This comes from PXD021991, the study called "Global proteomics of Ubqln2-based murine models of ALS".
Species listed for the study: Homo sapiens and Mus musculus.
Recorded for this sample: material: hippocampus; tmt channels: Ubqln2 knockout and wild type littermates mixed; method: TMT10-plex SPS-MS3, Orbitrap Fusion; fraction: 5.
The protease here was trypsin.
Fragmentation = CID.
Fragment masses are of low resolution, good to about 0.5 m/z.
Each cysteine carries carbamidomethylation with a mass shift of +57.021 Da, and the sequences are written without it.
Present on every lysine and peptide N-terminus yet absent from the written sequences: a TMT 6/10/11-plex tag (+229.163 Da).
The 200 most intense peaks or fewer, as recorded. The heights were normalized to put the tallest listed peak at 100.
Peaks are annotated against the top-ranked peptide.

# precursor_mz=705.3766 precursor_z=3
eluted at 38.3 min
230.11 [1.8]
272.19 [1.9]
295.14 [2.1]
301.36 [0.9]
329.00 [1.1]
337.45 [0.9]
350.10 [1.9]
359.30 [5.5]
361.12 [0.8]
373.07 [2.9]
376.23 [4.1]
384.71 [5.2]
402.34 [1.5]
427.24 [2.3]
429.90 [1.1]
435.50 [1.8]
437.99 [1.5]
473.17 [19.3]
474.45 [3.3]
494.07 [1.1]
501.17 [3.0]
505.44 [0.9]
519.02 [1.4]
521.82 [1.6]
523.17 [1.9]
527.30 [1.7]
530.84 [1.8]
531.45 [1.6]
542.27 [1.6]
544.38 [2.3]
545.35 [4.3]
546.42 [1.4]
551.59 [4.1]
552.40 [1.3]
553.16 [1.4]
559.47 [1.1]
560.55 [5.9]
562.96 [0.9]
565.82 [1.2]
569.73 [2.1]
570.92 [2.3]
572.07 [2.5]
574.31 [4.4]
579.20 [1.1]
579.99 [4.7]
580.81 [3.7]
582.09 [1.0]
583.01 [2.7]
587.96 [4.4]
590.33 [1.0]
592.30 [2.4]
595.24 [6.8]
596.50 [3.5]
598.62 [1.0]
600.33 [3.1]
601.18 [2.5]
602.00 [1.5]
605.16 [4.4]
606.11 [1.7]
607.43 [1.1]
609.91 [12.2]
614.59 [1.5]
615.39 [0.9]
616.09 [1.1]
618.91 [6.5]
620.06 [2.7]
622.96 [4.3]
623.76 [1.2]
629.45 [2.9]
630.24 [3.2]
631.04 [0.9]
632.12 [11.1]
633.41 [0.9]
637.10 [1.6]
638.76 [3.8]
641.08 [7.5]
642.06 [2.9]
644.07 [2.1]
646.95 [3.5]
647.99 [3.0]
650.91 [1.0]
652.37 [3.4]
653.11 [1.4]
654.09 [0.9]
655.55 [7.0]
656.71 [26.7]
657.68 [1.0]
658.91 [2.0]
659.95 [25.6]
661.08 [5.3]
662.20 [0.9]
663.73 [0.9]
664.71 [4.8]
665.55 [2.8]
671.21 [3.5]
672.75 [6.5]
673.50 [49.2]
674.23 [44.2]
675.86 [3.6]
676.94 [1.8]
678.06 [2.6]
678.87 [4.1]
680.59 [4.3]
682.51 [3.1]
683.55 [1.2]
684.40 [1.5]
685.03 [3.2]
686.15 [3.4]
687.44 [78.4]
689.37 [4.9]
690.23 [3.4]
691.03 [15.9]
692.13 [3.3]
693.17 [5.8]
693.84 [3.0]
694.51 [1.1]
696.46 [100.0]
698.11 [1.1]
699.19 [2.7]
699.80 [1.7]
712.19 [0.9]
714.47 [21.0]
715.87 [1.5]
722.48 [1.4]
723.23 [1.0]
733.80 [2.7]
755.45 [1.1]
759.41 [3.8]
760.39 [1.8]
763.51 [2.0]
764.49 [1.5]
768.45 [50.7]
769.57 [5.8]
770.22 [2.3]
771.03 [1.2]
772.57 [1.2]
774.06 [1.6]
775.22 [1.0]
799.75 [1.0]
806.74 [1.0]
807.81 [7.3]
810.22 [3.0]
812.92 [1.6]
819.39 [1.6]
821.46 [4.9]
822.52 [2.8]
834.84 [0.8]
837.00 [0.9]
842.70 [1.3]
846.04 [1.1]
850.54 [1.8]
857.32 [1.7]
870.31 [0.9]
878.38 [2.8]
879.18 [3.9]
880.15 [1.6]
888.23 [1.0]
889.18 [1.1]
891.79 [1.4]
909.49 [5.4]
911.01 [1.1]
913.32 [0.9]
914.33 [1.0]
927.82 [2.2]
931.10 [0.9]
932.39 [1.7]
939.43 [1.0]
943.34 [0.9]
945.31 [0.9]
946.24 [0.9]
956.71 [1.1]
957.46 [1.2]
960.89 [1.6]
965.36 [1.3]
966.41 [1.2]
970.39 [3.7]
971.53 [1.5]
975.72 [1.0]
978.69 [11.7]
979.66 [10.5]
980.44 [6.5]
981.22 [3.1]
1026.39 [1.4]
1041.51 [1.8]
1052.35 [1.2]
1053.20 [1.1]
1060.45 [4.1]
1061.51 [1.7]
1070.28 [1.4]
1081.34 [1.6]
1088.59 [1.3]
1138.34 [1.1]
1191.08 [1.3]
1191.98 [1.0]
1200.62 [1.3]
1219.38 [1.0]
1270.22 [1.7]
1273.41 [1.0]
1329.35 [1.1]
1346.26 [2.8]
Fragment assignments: y1 376.23, y3 574.31, y5 768.45, y11++ 714.47, b3 501.17, b5 687.44, b11++ 673.50, y2 or a3 473.17, y5 iso1 769.57
Peptide candidates: {"EAAADTSGREEPPTPK": "very high"}
Modified residues: only the fixed ones; Molecular formula: C84[13C]8H150N22[15N]2O32; Precursor error: +1.1 ppm; Intensity explained: 26%; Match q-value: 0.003; Organism: Mus musculus; Measured neutral mass: 2113.108 Da